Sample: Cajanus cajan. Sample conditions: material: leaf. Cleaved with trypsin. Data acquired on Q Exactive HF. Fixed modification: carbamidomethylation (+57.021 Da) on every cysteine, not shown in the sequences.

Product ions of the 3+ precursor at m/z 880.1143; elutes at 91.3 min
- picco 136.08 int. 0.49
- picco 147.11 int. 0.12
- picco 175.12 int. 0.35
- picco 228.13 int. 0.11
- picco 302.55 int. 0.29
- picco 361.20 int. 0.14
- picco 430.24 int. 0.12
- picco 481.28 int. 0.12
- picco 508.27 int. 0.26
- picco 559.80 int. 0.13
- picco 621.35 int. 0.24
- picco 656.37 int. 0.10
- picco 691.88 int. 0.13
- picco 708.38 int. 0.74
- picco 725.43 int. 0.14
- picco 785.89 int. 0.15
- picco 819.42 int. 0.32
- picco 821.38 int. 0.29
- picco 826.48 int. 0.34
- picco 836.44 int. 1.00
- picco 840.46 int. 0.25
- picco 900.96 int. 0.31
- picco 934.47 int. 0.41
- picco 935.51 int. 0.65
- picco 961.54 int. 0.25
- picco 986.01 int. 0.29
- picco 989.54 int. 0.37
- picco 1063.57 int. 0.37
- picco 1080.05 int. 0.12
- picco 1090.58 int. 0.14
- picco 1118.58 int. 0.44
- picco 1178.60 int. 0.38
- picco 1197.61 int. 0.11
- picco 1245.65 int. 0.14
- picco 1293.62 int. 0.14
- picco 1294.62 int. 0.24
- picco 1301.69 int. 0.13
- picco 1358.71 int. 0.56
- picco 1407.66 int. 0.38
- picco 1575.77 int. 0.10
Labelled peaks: 175.12: y1, 361.20: y2, 508.27: y3, 621.35: y4, 708.38: y5, 836.44: y6, 935.51: y7, 1063.57: y8, 1178.60: y9, 1293.62: y10, 1407.66: y11, 656.37: b5, 826.48: b7, 989.54: b8, 1118.58: b9, 559.80: b9(2+), 1575.77: b13, 961.54: a8, 1090.58: a9, 228.13: internal-LN, 136.08: imm Y
ID: KRLEELGYELNDDQVQSLFWR, 0.99
Calculated mass: 2637.3187 Da | Mass error: +0.9 ppm | Share of listed intensity explained: 63% | Bonds covered: 15 of 20 | Protein match: 2-isopropylmalate synthase (KK1_008131, A0A151U7Z0) | Observed mass: 2637.321 Da